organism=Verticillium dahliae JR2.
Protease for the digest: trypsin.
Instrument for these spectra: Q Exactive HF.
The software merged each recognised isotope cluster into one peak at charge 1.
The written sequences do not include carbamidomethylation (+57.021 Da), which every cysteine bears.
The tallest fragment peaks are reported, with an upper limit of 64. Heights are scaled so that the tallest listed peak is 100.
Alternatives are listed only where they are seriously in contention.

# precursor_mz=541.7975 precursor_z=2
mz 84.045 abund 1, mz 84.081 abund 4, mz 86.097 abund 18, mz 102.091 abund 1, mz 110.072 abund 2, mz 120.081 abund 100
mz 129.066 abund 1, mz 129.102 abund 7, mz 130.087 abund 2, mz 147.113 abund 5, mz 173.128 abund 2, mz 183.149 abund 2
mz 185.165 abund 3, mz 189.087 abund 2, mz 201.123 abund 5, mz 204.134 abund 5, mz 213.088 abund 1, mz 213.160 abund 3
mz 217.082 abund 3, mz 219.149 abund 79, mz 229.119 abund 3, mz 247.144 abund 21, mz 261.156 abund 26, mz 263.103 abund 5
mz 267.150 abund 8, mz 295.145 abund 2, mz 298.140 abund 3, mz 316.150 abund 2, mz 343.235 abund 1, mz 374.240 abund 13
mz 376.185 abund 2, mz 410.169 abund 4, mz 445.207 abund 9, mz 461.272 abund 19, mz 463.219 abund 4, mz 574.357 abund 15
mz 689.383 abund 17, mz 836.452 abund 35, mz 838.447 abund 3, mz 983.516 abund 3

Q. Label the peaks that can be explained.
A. 147.113 [y1 +K], 204.134 [y2 +G], 261.156 [y3 +G], 374.240 [y4 +I], 461.272 [y5 +S], 574.357 [y6 +I], 689.383 [y7 +D], 836.452 [y8 +F], 983.516 [y9 +F], 247.144 [b2 +VF], 129.102 [y1-H2O], 130.087 [y1-NH3], 219.149 [a2], 173.128 [internal-IS-CO], 201.123 [internal-IS], 229.119 [internal-DI], 263.103 [internal-FD], 267.150 [internal-FF-CO], 295.145 [internal-FF], 298.140 [internal-DIS-H2O], 316.150 [internal-DIS], 376.185 [internal-FDI], 410.169 [internal-FFD], 463.219 [internal-FDIS], 84.081 [K-NH3 immonium], 86.097 [L/I immonium], 120.081 [F immonium]

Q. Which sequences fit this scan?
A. VFFDISIGGK (99%)